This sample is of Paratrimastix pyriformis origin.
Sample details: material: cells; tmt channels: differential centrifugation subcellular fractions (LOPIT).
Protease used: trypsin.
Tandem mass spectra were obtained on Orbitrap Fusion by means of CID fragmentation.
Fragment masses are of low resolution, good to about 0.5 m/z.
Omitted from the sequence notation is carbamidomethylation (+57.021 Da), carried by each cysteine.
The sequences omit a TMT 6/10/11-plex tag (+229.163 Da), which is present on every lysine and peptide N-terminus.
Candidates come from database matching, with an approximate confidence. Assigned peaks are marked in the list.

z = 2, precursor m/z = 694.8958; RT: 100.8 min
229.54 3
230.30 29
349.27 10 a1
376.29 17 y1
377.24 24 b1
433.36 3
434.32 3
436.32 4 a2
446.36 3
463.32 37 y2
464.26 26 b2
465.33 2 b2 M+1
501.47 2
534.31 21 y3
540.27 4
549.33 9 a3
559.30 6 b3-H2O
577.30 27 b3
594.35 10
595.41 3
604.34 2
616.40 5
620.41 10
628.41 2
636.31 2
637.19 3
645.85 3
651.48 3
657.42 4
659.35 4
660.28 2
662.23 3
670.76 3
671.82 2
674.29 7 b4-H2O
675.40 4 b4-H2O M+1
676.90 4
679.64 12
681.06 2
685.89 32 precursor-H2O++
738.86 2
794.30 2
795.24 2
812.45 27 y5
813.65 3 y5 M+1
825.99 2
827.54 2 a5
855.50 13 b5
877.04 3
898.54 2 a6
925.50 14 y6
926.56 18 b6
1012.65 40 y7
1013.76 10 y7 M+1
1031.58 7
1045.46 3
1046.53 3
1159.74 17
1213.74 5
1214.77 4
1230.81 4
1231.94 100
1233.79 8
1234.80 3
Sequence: FSLDYASK
Conf.: near certain, 99%
Could also be: none
Mods: only the fixed ones | Calculated monoisotopic mass: 1387.7753 Da | Precursor error: +1.2 ppm | Matched intensity: 55% | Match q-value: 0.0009 | Protein match: At4g15545-like C-terminal domain-containing protein (PAPYR_2769, A0ABQ8URG9) | Residues: 13-20 | Neutral mass: 1387.777 Da